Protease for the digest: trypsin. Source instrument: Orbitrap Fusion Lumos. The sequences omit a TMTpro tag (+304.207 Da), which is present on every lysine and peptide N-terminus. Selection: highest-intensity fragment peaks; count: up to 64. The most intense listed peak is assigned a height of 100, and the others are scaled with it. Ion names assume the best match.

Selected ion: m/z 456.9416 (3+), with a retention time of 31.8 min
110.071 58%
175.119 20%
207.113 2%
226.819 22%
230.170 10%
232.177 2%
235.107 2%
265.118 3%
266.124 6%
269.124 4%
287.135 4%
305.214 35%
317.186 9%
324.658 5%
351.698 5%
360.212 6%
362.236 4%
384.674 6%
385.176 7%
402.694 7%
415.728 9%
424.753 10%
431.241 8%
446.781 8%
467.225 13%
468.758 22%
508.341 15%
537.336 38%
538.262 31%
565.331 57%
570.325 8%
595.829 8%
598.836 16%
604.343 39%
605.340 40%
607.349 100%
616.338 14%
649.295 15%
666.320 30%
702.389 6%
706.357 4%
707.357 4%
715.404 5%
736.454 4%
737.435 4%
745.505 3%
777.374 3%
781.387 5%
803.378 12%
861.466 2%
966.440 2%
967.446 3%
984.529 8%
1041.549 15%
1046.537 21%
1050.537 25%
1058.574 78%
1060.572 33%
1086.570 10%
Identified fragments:
- intact tag, 305.21
- b3^2, 317.19
- b1, 362.24
- b5^2, 431.24
- y5^2, 446.78
- y2, 508.34
- b3-NH3, 616.34
- b4-NH3, 715.40
- y4, 736.45
Assignment: GDRVEGK, probability 90%
Modified residues: only the fixed ones
Explained intensity: 11%
Backbone bonds with an ion: 4 of 6
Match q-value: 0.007
Residues whose order the peaks leave open: V4-E5, G6-K7